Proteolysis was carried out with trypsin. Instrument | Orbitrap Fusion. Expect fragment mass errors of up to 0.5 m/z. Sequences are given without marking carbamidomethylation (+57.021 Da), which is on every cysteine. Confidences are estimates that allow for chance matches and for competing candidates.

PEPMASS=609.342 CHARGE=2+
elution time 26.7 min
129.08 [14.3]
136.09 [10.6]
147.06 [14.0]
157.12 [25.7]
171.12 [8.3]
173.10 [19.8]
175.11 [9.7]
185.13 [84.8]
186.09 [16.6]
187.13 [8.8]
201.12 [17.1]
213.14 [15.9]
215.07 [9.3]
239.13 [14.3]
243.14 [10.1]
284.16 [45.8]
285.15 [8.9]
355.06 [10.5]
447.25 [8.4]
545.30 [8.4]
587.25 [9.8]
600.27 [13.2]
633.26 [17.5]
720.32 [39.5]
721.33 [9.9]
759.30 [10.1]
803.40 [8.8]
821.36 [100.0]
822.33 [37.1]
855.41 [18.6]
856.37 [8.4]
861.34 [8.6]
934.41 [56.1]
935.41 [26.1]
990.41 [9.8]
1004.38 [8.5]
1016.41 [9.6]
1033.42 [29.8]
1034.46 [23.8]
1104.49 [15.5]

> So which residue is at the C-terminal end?
Lysine, K.

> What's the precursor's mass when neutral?
From (m/z − 1.00728) × 2 we get 1216.669 Da.

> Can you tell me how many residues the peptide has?
12 residues in total.

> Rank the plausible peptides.
IAVITSGENVSK, 99%

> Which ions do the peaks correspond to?
129.08 (y1-18), 147.06 (y1), 157.12 (a2), 185.13 (b2), 284.16 (b3), 447.25 (y4), 600.27 (prec-18(2+)), 633.26 (y6), 720.32 (y7), 721.33 (y7 13C), 803.40 (y8-18), 821.36 (y8), 822.33 (y8 13C), 934.41 (y9), 935.41 (y9 13C), 1033.42 (y10), 1034.46 (y10 13C), 1104.49 (y11)

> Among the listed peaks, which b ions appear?
b2 and b3.